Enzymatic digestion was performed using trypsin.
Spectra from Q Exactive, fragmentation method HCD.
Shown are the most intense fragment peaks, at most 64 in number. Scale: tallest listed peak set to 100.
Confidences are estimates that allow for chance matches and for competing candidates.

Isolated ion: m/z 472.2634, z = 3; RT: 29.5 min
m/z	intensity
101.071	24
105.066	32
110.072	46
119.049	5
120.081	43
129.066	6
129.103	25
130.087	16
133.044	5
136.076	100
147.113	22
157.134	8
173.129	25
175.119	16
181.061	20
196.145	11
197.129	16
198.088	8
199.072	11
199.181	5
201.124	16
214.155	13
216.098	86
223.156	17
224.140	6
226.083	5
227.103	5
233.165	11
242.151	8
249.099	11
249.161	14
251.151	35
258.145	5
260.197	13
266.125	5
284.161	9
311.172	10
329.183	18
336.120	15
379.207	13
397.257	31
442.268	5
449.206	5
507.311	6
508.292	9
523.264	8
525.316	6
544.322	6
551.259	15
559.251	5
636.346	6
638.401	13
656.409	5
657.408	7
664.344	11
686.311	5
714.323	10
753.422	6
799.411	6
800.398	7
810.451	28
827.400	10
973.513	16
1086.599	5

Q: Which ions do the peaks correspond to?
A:
| m/z | ion |
|---|---|
| 101.071 | Imm-Q |
| 110.072 | Imm-H |
| 129.103 | y1-H2O |
| 130.087 | y1-NH3 |
| 136.076 | Imm-Y |
| 147.113 | y1 |
| 173.129 | a2 |
| 201.124 | b2 |
| 260.197 | y2 |
| 311.172 | b3-H2O |
| 329.183 | b3 |
| 336.120 | int(YGD) |
| 379.207 | int(LQH) |
| 397.257 | y3 |
| 442.268 | b4 |
| 449.206 | int(LYGD) |
| 508.292 | y4-NH3 |
| 525.316 | y4 |
| 638.401 | y5 |
| 753.422 | y6 |
| 810.451 | y7 |
| 973.513 | y8 |
| 1086.599 | y9 |

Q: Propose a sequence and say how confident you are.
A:
1. ISQLYGDLQHLK (confident, 99%)

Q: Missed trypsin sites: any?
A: There are none.